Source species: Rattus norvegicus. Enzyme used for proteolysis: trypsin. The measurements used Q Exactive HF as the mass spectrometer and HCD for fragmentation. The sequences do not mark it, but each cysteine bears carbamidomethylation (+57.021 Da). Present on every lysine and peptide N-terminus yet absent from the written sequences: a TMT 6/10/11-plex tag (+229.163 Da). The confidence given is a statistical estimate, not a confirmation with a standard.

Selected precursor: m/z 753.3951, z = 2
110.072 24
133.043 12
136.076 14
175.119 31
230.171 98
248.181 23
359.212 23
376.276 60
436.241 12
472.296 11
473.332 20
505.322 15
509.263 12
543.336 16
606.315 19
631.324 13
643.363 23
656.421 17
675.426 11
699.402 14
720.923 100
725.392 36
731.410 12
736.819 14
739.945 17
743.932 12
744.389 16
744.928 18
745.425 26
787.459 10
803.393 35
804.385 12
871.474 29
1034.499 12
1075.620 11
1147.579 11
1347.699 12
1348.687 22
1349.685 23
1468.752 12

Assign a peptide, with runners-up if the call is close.
ELALMGETQER
Chance of being right: 99%
Close rivals: -

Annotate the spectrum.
{"y1": 175.119, "intact tag": 230.171, "b1": 359.212, "b2": 472.296, "b3": 543.336, "b4": 656.421, "precursor-H2O^2": 744.389, "b5": 787.459, "y9": 1034.499, "y10": 1147.579}

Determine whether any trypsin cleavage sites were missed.
Missed sites: 0.

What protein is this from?
PH and SEC7 domain-containing protein 1 (Psd, Q9ESQ7), residues 240 to 250 (other genes whose proteins hold it: 1).